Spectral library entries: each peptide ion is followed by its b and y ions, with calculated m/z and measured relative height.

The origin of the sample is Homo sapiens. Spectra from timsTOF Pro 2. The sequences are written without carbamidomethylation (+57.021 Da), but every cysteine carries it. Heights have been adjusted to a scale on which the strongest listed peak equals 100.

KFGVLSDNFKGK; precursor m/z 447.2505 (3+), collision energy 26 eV
204.134 52 y2
276.171 52 b2
297.174 78 y5++
332.229 79 y3
333.192 47 b3
398.203 74 y7++
432.261 94 b4
454.745 66 y8++
479.298 50 y4
532.790 75 y10++
545.345 32 b5
593.341 72 y5
606.325 61 y11++
632.377 91 b6
708.367 66 y6
747.404 16 b7
795.400 30 y7
861.446 65 b8
908.484 100 y8
1007.552 37 y9
1008.515 14 b9
1064.573 80 y10

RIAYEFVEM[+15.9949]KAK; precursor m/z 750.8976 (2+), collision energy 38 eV
346.245 77 y3
504.293 36 b4
622.323 45 y5
633.336 53 b5
780.404 100 b6
879.472 55 b7
997.502 40 y8
1008.515 35 b8

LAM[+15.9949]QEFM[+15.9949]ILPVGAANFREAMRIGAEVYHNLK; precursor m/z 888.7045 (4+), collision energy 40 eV
332.164 61 b3
374.240 40 y3
460.222 68 b4
589.265 100 b5
736.333 59 b6
883.369 57 b7
967.507 84 y16++
996.453 50 b8
1109.537 46 b9
1278.679 66 y23++